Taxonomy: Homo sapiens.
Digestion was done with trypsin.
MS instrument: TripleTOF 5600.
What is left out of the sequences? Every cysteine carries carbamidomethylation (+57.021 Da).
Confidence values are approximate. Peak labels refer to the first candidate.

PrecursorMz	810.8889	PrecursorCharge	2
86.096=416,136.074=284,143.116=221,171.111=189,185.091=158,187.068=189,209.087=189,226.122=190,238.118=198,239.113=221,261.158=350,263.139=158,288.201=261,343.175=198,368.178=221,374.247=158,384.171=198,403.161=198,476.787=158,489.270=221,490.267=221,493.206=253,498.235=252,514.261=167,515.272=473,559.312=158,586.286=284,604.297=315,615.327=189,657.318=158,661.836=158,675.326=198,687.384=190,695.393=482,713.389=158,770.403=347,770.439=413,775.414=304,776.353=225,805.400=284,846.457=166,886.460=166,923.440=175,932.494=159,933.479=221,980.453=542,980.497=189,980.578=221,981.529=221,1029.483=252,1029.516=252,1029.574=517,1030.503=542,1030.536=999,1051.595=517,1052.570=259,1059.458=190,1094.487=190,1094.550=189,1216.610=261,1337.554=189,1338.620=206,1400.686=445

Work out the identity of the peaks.
y2 261.158
y3 374.247
y4 489.270
y5 604.297
y6 675.326
y8 923.440
y9 980.453
b2 171.111
y5-H2O 586.286
y6-H2O 657.318
a2 143.116
imm L/I 86.096

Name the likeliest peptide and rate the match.
  GLLDQNGFTADDINK (99%)